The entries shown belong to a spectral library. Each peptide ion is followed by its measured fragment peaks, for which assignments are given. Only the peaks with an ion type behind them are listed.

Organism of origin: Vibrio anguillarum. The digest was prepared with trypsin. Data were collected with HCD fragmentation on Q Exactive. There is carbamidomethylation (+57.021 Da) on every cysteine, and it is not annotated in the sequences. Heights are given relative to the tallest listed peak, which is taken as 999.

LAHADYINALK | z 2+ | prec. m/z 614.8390
86.097 577 Imm-L/I
87.056 45 Imm-N
110.072 805 Imm-H
129.102 999 y1-H2O
130.086 258 y1-NH3
136.076 103 Imm-Y
147.113 386 y1
157.134 111 a2
181.109 104 int. AH-CO
185.129 50 b2
209.103 281 int. AH
260.197 117 y2
299.172 34 int. INA
304.177 78 b3-H2O
322.188 242 b3
324.130 37 int. HAD
331.234 53 y3
445.277 58 y4
522.778 487 y9++
558.295 72 y10++
671.316 48 b6
836.452 67 y7
898.439 35 b8
907.489 128 y8
969.476 39 b9
Confidence in the match: 0.99

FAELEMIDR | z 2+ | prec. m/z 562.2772
84.045 83 Imm-E-H2O
86.097 256 Imm-L/I
102.055 102 Imm-E
104.053 42 Imm-M
120.081 999 Imm-F
158.092 21 y1-NH3
173.092 24 int. AE-CO
175.119 211 y1
191.118 358 a2
201.087 53 int. AE
215.139 48 int. EL-CO
219.113 288 b2
225.123 16 int. EL-H2O
243.134 44 int. EL
273.120 22 y2-NH3
290.146 45 y2
348.155 69 b3
403.230 34 y3
534.271 69 y4
645.302 18 y5-H2O
663.313 69 y5
776.398 54 y6
905.440 45 y7
Confidence in the match: 0.99

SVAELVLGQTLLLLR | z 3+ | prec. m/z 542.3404
143.118 38 int. VA-CO
158.093 39 y1-NH3
159.113 999 a2
171.113 84 int. VA
173.092 47 int. AE-CO
175.119 324 y1
185.165 115 int. LV-CO
186.087 39 int. GQ
187.108 353 b2
187.144 49 int. TL-CO
199.181 40 int. LL-CO
201.087 323 int. AE
213.160 44 int. LV
215.139 27 int. TL
227.176 46 int. LL
240.134 35 b3-H2O
258.144 37 b3
288.203 31 y2
314.171 148 int. AEL
369.177 27 b4-H2O
387.188 36 b4
401.287 163 y3
482.260 40 b5-H2O
514.372 148 y4
627.457 40 y5
728.506 42 y6
913.585 40 y8
1026.670 31 y9
Confidence in the match: 0.99

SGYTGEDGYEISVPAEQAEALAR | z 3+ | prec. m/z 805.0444
175.119 690 y1
246.157 147 y2
298.140 446 int. PAE
308.125 81 b3
426.199 147 int. PAEQ
430.278 275 y4
528.280 178 y10++
559.320 231 y5
595.236 86 b6
630.359 413 y6
758.417 243 y7
887.460 238 y8
958.496 211 y9
1055.547 999 y10
Confidence in the match: 0.99